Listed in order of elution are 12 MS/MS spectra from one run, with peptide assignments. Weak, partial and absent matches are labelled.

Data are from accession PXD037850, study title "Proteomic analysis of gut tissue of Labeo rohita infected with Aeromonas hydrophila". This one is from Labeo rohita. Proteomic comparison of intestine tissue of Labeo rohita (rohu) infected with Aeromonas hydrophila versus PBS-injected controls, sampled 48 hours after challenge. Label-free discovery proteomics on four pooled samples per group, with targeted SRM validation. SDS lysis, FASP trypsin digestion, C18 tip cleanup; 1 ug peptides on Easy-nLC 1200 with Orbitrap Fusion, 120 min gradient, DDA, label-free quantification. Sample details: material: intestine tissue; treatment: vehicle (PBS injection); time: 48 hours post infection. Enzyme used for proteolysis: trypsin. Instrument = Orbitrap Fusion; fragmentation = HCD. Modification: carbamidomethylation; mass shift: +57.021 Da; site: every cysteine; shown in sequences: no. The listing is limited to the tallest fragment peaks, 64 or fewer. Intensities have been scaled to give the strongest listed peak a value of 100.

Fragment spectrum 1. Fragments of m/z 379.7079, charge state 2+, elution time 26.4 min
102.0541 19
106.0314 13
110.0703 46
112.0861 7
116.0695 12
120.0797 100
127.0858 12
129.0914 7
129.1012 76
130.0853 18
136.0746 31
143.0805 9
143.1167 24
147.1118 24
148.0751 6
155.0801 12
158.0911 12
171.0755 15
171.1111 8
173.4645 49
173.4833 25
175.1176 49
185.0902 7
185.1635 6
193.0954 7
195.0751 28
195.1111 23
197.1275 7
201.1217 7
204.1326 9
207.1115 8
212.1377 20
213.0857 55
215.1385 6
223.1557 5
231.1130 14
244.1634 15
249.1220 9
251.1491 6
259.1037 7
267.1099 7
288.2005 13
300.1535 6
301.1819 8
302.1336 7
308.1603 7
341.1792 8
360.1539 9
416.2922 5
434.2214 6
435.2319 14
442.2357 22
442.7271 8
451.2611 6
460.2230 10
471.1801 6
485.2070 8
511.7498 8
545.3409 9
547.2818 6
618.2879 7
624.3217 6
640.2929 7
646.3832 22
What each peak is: -
Proposed peptide: no reliable match

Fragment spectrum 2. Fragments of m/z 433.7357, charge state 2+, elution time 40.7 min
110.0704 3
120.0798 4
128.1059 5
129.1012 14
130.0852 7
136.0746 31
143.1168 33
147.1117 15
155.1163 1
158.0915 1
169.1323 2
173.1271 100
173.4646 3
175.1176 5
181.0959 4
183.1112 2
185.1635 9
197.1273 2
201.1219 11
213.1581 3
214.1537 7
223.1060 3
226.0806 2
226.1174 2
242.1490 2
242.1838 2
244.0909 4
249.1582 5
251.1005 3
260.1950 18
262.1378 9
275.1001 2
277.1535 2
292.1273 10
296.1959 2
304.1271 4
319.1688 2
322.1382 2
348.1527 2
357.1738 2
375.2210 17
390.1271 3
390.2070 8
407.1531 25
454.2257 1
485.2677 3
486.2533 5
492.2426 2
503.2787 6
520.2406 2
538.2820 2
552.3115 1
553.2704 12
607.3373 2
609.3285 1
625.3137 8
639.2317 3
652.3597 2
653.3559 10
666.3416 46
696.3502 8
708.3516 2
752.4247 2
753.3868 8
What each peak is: 129.1012: y1-H2O | 130.0852: y1-NH3 | 136.0746: Imm-Y | 147.1117: y1 | 173.1271: a2 | 183.1112: b2-H2O | 201.1219: b2 | 242.1838: y2-H2O | 244.0909: internal QD | 249.1582: internal IY-CO | 260.1950: y2 | 277.1535: internal IY | 292.1273: internal YQ | 357.1738: internal QDL | 375.2210: y3 | 407.1531: internal YQD | 485.2677: y4-H2O | 486.2533: y4-NH3 | 492.2426: b4 | 503.2787: y4 | 666.3416: y5
Proposed peptide: SIYQDLK
Confidence in the match: probable
PTMs: none
Error: +2.7 ppm
Protein's organism: Labeo rohita

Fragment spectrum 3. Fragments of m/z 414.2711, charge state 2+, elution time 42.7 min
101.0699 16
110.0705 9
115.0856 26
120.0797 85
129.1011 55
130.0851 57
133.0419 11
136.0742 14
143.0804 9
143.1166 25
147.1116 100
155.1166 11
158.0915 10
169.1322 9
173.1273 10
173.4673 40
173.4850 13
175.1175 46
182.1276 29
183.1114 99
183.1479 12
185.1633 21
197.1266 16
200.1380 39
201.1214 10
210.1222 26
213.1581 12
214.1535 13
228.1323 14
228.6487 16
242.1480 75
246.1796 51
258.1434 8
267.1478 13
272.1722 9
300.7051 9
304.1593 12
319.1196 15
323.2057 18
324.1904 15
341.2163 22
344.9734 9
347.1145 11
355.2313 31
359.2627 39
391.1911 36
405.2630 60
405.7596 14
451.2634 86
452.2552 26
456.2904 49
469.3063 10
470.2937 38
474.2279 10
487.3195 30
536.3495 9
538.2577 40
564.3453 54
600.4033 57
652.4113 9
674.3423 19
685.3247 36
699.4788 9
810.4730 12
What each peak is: 101.0699: a1 | 129.1011: y1-H2O | 130.0851: y1-NH3 | 147.1116: y1 | 185.1633: internal VL-CO | 200.1380: a2 | 210.1222: b2-H2O | 213.1581: internal VL | 214.1535: internal LQ-CO | 228.1323: b2 | 242.1480: internal LQ | 246.1796: y2 | 300.7051: y5++ | 323.2057: b3-H2O | 324.1904: b3-NH3 | 341.2163: b3 | 355.2313: internal LQI | 359.2627: y3 | 405.2630: p-H2O++ | 451.2634: b4-H2O | 469.3063: y4-H2O | 470.2937: y4-NH3 | 487.3195: y4 | 564.3453: b5-H2O | 600.4033: y5
Proposed peptide: QVLQIVK
Confidence in the match: probable
PTMs: none
Error: +0.0 ppm

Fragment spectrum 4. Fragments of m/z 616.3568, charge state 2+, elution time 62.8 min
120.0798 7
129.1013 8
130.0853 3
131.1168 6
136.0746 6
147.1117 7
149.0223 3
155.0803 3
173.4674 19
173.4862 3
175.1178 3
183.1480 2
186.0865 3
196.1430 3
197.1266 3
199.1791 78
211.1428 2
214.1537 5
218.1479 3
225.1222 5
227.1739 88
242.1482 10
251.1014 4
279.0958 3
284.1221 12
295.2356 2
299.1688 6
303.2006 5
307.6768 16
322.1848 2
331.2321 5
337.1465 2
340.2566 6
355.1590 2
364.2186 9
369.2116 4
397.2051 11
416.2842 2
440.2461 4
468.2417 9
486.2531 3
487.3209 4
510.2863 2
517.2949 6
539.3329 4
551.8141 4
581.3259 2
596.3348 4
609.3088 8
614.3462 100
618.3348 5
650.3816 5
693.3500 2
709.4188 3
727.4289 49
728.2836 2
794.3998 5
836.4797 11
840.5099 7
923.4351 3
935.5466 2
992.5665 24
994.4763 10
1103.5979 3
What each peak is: -
Proposed peptide: unknown

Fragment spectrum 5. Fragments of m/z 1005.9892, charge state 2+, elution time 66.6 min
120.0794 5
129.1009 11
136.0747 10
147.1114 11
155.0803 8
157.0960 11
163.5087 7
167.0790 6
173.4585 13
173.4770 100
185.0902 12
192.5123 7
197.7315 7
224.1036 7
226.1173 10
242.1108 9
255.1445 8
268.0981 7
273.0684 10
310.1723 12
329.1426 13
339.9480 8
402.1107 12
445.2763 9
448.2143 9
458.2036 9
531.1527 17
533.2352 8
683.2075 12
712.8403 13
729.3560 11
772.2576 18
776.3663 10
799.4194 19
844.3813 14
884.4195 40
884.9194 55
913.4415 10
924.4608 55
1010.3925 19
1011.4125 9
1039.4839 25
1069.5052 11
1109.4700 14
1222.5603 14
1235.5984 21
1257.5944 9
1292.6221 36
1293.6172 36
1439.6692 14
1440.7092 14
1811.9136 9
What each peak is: 120.0794: Imm-F | 129.1009: y1-H2O | 136.0747: Imm-Y | 147.1114: y1 | 226.1173: b3-H2O | 242.1108: internal PSG | 310.1723: y2 | 329.1426: internal PSGS | 884.4195: y17++ | 884.9194: y17++ M+1 | 924.4608: y8 | 1039.4839: y9 | 1235.5984: y11 | 1292.6221: y12 | 1293.6172: y12 M+1 | 1439.6692: y13
Proposed peptide: GSVPSGSFGPVDPTVDTTYK
Confidence in the match: probable
PTMs: none
Error: +2.8 ppm

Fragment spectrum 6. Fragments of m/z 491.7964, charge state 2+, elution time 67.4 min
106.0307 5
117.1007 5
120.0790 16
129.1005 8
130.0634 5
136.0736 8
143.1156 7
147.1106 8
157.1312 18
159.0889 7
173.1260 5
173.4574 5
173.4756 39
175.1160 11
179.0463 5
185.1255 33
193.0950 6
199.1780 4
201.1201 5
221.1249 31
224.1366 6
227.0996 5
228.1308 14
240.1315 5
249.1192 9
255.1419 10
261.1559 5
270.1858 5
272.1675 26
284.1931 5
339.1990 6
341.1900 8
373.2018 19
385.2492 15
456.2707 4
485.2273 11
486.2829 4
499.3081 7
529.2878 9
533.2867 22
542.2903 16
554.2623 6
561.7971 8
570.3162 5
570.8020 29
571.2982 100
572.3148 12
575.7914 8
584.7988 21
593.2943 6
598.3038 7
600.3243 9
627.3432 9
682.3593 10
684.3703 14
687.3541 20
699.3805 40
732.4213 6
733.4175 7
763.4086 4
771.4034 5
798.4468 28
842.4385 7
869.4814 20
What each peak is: 157.1312: a2 | 159.0889: Imm-W | 175.1160: y1 | 185.1255: b2 | 255.1419: y2-NH3 | 272.1675: y2 | 284.1931: b3 | 385.2492: y3 | 682.3593: y5-NH3 | 699.3805: y5 | 798.4468: y6 | 869.4814: y7
Proposed peptide: LAVQWLPR
Confidence in the match: favoured

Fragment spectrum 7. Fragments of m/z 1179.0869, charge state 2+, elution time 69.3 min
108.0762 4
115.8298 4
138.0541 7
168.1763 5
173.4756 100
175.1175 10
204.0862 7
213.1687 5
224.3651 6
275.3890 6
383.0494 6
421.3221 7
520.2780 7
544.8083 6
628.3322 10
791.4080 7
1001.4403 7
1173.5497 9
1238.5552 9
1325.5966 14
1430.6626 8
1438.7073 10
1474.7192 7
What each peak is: -
Proposed peptide: no peptide assigned

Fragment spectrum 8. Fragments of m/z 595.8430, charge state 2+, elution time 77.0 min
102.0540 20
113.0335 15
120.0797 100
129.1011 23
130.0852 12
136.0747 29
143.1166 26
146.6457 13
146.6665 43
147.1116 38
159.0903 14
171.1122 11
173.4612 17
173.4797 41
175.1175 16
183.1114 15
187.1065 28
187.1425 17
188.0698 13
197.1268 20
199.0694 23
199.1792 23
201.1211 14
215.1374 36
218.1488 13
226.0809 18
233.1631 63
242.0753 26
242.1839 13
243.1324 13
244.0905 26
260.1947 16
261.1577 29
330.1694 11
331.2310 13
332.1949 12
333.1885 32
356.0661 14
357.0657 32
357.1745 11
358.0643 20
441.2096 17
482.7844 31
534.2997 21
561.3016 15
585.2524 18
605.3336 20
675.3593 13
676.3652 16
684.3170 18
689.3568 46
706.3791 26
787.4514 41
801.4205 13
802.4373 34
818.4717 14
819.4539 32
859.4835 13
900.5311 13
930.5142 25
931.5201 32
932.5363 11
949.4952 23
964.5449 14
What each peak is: 120.0797: Imm-F | 129.1011: y1-H2O | 130.0852: y1-NH3 | 147.1116: y1 | 233.1631: a2 | 261.1577: b2 | 332.1949: b3 | 675.3593: y7 | 859.4835: y9 | 930.5142: y10
Proposed peptide: FLAALSAALADK
Confidence in the match: uncertain

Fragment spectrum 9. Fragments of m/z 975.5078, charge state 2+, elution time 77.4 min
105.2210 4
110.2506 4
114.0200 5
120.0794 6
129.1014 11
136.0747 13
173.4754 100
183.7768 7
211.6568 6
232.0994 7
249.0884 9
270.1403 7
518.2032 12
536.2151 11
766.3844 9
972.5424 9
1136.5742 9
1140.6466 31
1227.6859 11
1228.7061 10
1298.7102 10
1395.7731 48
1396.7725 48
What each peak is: -
Proposed peptide: not identified

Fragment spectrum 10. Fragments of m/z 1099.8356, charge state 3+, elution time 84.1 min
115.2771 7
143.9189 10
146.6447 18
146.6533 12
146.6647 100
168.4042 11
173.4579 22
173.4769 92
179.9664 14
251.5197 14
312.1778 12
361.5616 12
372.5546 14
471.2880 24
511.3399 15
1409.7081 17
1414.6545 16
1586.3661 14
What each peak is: -
Proposed peptide: unassigned

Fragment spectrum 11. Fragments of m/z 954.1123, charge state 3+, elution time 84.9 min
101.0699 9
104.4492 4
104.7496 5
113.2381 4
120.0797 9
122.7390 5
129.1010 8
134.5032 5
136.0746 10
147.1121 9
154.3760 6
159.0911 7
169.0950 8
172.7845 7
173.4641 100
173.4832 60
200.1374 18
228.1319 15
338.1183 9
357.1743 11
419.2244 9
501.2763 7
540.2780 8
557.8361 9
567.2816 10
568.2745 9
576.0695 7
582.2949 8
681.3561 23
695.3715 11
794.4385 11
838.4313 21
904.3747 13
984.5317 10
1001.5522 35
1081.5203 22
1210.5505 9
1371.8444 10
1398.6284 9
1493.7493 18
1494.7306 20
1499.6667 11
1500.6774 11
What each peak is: 101.0699: Imm-Q | 120.0797: Imm-F | 136.0746: Imm-Y | 159.0911: Imm-W | 567.2816: y5 | 838.4313: y8 | 904.3747: b7 | 1081.5203: y10 | 1210.5505: y11 | 1398.6284: y13 | 1499.6667: y14 | 1500.6774: y14 M+1
Proposed peptide: TYHTTNWVSTAVTGMEQDSALSTGFR
Confidence in the match: uncertain

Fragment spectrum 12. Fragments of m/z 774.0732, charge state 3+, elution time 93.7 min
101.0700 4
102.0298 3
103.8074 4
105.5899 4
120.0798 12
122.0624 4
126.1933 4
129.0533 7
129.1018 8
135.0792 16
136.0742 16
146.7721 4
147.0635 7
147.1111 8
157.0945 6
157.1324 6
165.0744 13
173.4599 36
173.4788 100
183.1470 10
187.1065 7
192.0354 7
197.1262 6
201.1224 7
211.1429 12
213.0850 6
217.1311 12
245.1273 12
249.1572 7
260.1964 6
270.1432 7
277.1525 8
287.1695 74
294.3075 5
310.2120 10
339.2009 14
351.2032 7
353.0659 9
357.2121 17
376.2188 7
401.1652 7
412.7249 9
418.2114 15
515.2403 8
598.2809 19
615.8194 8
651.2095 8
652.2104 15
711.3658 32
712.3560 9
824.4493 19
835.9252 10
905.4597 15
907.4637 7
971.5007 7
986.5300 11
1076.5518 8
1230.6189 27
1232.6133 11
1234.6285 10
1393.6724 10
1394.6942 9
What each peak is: -
Proposed peptide: not identified